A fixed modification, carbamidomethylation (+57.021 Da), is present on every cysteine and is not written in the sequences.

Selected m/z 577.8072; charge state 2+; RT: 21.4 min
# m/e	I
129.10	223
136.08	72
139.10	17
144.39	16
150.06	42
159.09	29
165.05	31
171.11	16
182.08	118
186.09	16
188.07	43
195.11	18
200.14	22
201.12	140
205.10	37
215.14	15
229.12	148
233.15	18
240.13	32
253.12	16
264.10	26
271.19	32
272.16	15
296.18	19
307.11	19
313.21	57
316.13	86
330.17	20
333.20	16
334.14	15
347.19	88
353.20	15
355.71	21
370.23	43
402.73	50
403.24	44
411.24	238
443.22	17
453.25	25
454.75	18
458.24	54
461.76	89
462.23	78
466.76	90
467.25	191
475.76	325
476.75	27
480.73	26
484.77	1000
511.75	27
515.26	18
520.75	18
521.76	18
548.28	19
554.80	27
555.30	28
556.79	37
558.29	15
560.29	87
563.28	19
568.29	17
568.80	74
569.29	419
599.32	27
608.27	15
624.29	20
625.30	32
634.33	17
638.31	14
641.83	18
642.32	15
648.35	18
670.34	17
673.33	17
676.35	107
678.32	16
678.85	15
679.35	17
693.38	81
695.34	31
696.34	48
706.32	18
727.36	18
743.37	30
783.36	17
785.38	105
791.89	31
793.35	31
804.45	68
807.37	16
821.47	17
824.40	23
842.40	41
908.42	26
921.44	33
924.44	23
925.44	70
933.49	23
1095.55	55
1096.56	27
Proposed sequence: RRGPPEKEW [99%]
Modified residues: none | Chemical formula: C51H79N17O14 | Monoisotopic mass: 1153.5992 Da | Precursor mass error: +0.5 ppm | Bond coverage: 5 of 8 | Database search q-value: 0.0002 | Source protein: Eukaryotic translation initiation factor 3 subunit A (EIF3A, Q14152) | Taxon: Homo sapiens
Fragment ions: 205.10 y1 | 334.14 y2 | 462.23 y3 | 785.38 y6 | 842.40 y7 | 313.21 b2 | 370.23 b3 | 693.38 b6 | 347.19 b6(2+) | 821.47 b7 | 411.24 b7(2+) | 475.76 b8(2+) | 316.13 y2-H2O | 824.40 y7-H2O | 296.18 b2-NH3 | 353.20 b3-NH3 | 676.35 b6-NH3 | 804.45 b7-NH3 | 402.73 b7-NH3(2+) | 933.49 b8-NH3 | 466.76 b8-H2O(2+) | 467.25 b8-NH3(2+) | 568.80 p-H2O(2+) | 569.29 p-NH3(2+) | 159.09 immonium W

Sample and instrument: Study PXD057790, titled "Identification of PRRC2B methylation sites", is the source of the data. The sample is from Homo sapiens. The study asks whether arginines in the RG-rich regions of the human RNA-binding protein PRRC2B are methylated. HA-tagged PRRC2B was immunoprecipitated from transfected HEK 293T cells, digested with chymotrypsin and analysed by LC-MS/MS to map methylated arginines. Proteolysis: chymotrypsin. How were the spectra acquired? On Q Exactive, using HCD.